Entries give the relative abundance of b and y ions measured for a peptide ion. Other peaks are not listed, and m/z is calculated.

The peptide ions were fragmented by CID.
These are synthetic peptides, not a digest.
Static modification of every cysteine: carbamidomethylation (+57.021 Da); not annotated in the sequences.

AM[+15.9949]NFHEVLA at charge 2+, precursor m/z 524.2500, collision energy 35
203.14 [9] y2
219.08 [1] b2
302.21 [1] y3
309.13 [1] b5++
333.12 [1] b3
358.19 [1] y6++
373.65 [1] b6++
415.21 [1] y7++
423.18 [12] b7++
431.25 [1] y4
479.73 [100] b8++
480.19 [100] b4
488.73 [2] y8++
568.31 [1] y5
617.25 [1] b5
715.38 [1] y6
746.29 [1] b6
829.42 [2] y7
845.36 [30] b7
958.45 [3] b8
976.46 [1] y8

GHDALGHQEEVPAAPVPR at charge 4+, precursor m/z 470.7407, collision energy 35
155.56 [1] b3++
175.12 [6] y1
186.12 [1] y3++
191.08 [1] b4++
195.09 [2] b2
230.11 [1] b7+++
234.65 [71] y4++
270.17 [10] y5++
272.17 [36] y2
276.13 [1] b6++
310.11 [1] b3
315.81 [1] b9+++
344.66 [1] b7++
354.21 [24] y7++
371.24 [7] y3
381.15 [1] b4
391.85 [3] b11+++
408.69 [1] b8++
424.20 [7] b12+++
443.90 [1] y12+++
468.27 [1] y9++
468.29 [1] y4
473.21 [1] b9++
494.24 [1] b5
500.60 [1] y14+++
503.91 [4] b15+++
524.28 [1] y15+++
536.93 [1] b16+++
537.73 [9] b10++
539.33 [8] y5
569.28 [1] b17+++
596.82 [2] y11++
610.37 [4] y6
665.35 [1] y12++
688.32 [1] b7
693.86 [1] y13++
707.42 [100] y7
750.40 [1] y14++
755.36 [1] b15++
843.43 [1] y16++
853.42 [1] b17++
945.42 [1] b9
1074.46 [1] b10
1173.53 [2] b11

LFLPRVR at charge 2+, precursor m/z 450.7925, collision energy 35
175.12 [32] y1
261.16 [91] b2
264.17 [42] y4++
274.19 [10] y2
320.72 [64] y5++
374.24 [8] b3
394.25 [39] y6++
430.29 [11] y3
471.30 [1] b4
527.34 [100] y4
627.40 [17] b5
640.43 [39] y5
726.47 [29] b6
787.49 [7] y6

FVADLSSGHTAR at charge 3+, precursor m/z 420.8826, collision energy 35
174.11 [1] y3++
175.12 [1] y1
242.63 [1] y4++
246.16 [1] y2
247.14 [8] b2
271.15 [1] y5++
314.66 [1] y6++
318.18 [1] b3
347.20 [1] y3
358.18 [2] y7++
414.72 [1] y8++
433.21 [1] b4
457.72 [1] b9++
472.23 [3] y9++
484.26 [1] y4
507.75 [100] y10++
508.25 [100] b10++
541.28 [1] y5
543.76 [1] b11++
546.29 [1] b5
557.29 [3] y11++
628.32 [1] y6
633.32 [1] b6
715.35 [1] y7
720.36 [1] b7
777.38 [1] b8
828.43 [1] y8
943.46 [1] y9

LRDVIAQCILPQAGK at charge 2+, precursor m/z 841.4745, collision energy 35
270.19 [1] b2
275.17 [9] y3
385.22 [8] b3
403.23 [2] y4
478.75 [3] b8++
484.29 [5] b4
500.28 [62] y5
507.77 [1] y9++
535.29 [1] b9++
543.29 [1] y10++
591.84 [1] b10++
597.37 [10] b5
613.37 [14] y6
640.36 [3] b11++
649.37 [1] y12++
668.41 [7] b6
704.39 [3] b12++
726.45 [5] y7
739.91 [3] b13++
768.42 [4] b14++
784.93 [2] y14++
796.47 [16] b7
886.48 [7] y8
956.50 [5] b8
1014.54 [4] y9
1069.58 [17] b9
1085.58 [10] y10
1182.67 [100] b10
1198.66 [3] y11
1279.72 [1] b11
1297.73 [2] y12
1407.78 [9] b12
1412.76 [2] y13
1478.81 [5] b13
1535.84 [3] b14
1568.86 [1] y14

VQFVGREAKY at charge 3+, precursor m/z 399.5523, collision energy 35
182.08 [13] y1
191.11 [1] y3++
228.13 [100] b2
310.18 [2] y2
333.68 [2] y5++
362.19 [19] y6++
375.20 [11] b3
381.21 [14] y3
411.73 [44] y7++
444.24 [1] b8++
474.27 [2] b4
508.29 [4] b9++
510.26 [1] y4
549.29 [97] y9++
666.36 [1] y5
687.39 [1] b6
723.38 [5] y6
816.44 [1] b7
822.45 [1] y7
887.47 [1] b8
969.52 [1] y8

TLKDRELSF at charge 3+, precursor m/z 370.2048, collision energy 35
166.09 [17] y1
172.12 [1] b3++
215.14 [7] b2
229.63 [1] b4++
253.12 [5] y2
307.68 [1] b5++
326.18 [1] y5++
343.23 [1] b3
366.20 [1] y3
372.21 [1] b6++
383.69 [1] y6++
428.75 [9] b7++
447.74 [20] y7++
458.26 [2] b4
472.26 [100] b8++
495.24 [1] y4
504.28 [3] y8++
614.36 [1] b5
651.35 [1] y5
743.40 [1] b6
766.37 [1] y6

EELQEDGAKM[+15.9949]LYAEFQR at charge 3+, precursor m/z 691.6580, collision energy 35
259.09 [3] b2
290.15 [1] y4++
303.18 [4] y2
325.67 [4] y5++
372.18 [2] b3
407.20 [12] y6++
450.25 [23] y3
463.74 [4] y7++
500.24 [3] b4
537.26 [8] y8++
574.25 [9] b10++
579.29 [41] y4
601.31 [22] y9++
629.28 [4] b5
630.79 [11] b11++
636.82 [3] y10++
650.33 [100] y5
665.33 [11] y11++
712.32 [11] b12++
722.85 [26] y12++
744.30 [3] b6
747.84 [8] b13++
787.37 [39] y13++
801.33 [1] b7
812.36 [7] b14++
813.39 [75] y6
851.40 [19] y14++
872.36 [4] b8
885.90 [2] b15++
907.94 [26] y15++
926.47 [17] y7
949.93 [3] b16++
972.46 [2] y16++
1000.46 [3] b9
1073.51 [2] y8
1147.49 [1] b10
1201.60 [1] y9
1260.58 [1] b11
1423.64 [1] b12